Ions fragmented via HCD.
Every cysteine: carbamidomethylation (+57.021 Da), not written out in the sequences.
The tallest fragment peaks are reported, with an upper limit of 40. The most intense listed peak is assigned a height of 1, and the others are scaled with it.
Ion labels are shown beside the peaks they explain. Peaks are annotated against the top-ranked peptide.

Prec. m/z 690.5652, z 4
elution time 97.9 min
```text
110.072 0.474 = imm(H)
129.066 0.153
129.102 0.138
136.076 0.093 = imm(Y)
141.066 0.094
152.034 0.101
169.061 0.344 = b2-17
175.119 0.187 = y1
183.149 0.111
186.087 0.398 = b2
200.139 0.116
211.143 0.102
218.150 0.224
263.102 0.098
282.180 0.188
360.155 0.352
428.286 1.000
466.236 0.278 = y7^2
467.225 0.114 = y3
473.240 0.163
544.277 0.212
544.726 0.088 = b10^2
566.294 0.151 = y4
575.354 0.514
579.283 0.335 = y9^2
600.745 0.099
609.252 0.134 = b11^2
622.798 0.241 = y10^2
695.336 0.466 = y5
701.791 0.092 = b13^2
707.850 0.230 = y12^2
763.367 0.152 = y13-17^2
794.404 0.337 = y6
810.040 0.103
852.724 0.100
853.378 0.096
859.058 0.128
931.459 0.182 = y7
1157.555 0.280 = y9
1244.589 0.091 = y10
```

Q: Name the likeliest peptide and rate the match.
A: GQEQGHHGQEEQGLSPEHVEVYER (99%)